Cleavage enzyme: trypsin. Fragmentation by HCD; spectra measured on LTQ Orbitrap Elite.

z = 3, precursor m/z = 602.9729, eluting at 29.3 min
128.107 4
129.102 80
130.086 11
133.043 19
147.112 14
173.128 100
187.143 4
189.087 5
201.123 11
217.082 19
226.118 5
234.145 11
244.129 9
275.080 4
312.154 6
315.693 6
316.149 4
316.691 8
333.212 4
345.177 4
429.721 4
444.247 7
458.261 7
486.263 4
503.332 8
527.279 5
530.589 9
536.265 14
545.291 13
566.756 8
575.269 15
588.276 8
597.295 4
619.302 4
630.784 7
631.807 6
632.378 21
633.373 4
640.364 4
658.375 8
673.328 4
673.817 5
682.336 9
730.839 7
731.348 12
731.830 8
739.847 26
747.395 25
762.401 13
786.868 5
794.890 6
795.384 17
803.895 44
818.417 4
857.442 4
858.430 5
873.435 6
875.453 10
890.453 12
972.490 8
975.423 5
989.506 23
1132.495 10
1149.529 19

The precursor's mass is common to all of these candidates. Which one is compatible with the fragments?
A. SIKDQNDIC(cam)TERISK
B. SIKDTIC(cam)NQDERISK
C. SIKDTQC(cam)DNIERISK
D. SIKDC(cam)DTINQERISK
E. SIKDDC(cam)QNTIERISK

Best fit: B

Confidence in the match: near certain
Assigned peaks: a2 173.13 | y1-H2O 129.10 | y13²⁺ 803.90 | y12²⁺ 739.85 | y6 747.40 | y8 989.51 | y5 632.38 | C(cam) immonium 133.04 | y9 1149.53 | internal DT 217.08 | y13-NH3²⁺ 795.38 | y9²⁺ 575.27 | y1 147.11 | y13³⁺ 536.27 | b5 545.29 | y12-NH3²⁺ 731.35 | y1-NH3 130.09 | b2 201.12 | y2 234.15 | y7 875.45 | y9-NH3 1132.50 | y11²⁺ 682.34 | internal KD 244.13 | b10²⁺ 588.28 | b6 658.38 | y8-NH3 972.49 | y9-NH3²⁺ 566.76 | y5²⁺ 316.69 | y4 503.33 | b12²⁺ 730.84 | internal IKDT 458.26 | b4 444.25 | y13-H2O²⁺ 794.89 | y10²⁺ 631.81 | y7-NH3 858.43 | b5-H2O 527.28 | internal DT-CO 189.09 | y11-NH3²⁺ 673.82 | internal KDT 345.18 | y11-H2O²⁺ 673.33 | b6-H2O 640.36 | y7-NH3²⁺ 429.72 | p-NH3³⁺ 597.30 | internal C(cam)N 275.08 | internal ERIS 486.26 | b7 818.42 | y7-H2O 857.44